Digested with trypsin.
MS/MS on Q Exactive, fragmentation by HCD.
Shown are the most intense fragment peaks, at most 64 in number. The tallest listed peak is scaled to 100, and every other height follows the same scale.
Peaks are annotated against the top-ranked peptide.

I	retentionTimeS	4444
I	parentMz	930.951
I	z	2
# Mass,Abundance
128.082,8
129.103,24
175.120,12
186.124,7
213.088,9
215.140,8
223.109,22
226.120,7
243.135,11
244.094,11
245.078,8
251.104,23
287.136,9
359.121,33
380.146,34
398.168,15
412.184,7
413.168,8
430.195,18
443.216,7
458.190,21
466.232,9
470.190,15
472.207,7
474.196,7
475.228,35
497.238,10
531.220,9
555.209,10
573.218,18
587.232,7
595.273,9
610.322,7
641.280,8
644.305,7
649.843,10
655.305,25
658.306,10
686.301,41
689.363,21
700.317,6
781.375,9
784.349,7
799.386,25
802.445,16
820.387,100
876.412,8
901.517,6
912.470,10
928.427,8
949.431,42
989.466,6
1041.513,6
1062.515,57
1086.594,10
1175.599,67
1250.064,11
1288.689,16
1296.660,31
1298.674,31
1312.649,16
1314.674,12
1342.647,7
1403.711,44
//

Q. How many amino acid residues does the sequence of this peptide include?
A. The peptide is 17 residues long.

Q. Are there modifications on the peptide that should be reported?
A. No.

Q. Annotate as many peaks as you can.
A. {"466.232": "y4", "595.273": "y5", "820.387": "y7", "949.431": "y8", "1062.515": "y9", "1175.599": "y10", "1288.689": "y11", "1403.711": "y12", "244.094": "b3", "359.121": "b4", "458.190": "b5", "573.218": "b6", "686.301": "b7", "799.386": "b8", "912.470": "b9", "1041.513": "b10", "555.209": "b6-18", "781.375": "b8-18", "430.195": "a5", "658.306": "a7", "186.124": "internal GK", "215.140": "internal IE-28", "226.120": "internal PQ", "243.135": "internal IE", "245.078": "internal ED", "443.216": "internal DVDI", "470.190": "internal PQED", "655.305": "internal PQEDGK"}

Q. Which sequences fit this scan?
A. {"GGEDVDIIIEPQEDGKF": "firm, 99%"}

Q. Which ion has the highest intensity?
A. At m/z 820.387: y7, corresponding to the last 7 residues (PQEDGKF), charge 1+.

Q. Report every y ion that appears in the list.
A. y4, y5, y7, y8, y9, y10, y11 and y12.

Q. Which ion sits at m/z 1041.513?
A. Assignment for m/z 1041.513: b10, i.e. the first 10 residues (GGEDVDIIIE), charge 1+.